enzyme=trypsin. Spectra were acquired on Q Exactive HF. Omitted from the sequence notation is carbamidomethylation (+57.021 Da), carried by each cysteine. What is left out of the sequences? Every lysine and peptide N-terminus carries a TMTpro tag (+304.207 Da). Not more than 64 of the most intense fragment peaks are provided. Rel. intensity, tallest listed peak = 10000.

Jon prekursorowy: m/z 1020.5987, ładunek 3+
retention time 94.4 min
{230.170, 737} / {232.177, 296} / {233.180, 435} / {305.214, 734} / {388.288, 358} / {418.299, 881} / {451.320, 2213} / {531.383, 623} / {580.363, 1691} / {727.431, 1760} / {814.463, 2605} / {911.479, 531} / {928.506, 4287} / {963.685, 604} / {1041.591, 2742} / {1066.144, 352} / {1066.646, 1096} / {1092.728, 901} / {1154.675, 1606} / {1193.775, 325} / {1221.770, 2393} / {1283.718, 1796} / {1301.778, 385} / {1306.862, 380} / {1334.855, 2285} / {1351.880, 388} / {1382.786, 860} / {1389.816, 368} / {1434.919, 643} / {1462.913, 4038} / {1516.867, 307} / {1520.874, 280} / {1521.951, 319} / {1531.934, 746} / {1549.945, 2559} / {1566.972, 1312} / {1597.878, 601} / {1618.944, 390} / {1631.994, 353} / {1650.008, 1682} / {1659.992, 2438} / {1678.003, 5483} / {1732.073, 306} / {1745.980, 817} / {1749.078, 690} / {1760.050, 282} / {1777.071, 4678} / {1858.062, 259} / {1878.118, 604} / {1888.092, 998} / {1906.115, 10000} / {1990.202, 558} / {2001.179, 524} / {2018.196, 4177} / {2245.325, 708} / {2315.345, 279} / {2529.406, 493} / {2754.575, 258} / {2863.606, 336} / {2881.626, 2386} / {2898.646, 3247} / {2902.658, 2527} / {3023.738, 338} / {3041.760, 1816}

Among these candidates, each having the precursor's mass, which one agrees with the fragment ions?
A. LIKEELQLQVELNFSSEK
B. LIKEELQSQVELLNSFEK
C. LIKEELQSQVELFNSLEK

B - LIKEELQSQVELLNSFEK.

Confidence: very high
Labelled peaks: 305.214 [tag ion]; 418.299 [b(1)]; 451.320 [y(1)]; 531.383 [b(2)]; 580.363 [y(2)]; 727.431 [y(3)]; 814.463 [y(4)]; 911.479 [y(5)-17]; 928.506 [y(5)]; 963.685 [b(3)]; 1041.591 [y(6)]; 1066.646 [b(13)^2+]; 1092.728 [b(4)]; 1154.675 [y(7)]; 1193.775 [a(5)]; 1221.770 [b(5)]; 1283.718 [y(8)]; 1306.862 [a(6)]; 1334.855 [b(6)]; 1382.786 [y(9)]; 1434.919 [a(7)]; 1462.913 [b(7)]; 1521.951 [a(8)]; 1531.934 [b(8)-18]; 1549.945 [b(8)]; 1597.878 [y(11)]; 1650.008 [a(9)]; 1659.992 [b(9)-18]; 1678.003 [b(9)]; 1749.078 [a(10)]; 1760.050 [b(10)-17]; 1777.071 [b(10)]; 1878.118 [a(11)]; 1888.092 [b(11)-18]; 1906.115 [b(11)]; 2001.179 [b(12)-18]; 2315.345 [b(15)-18]; 2529.406 [y(16)]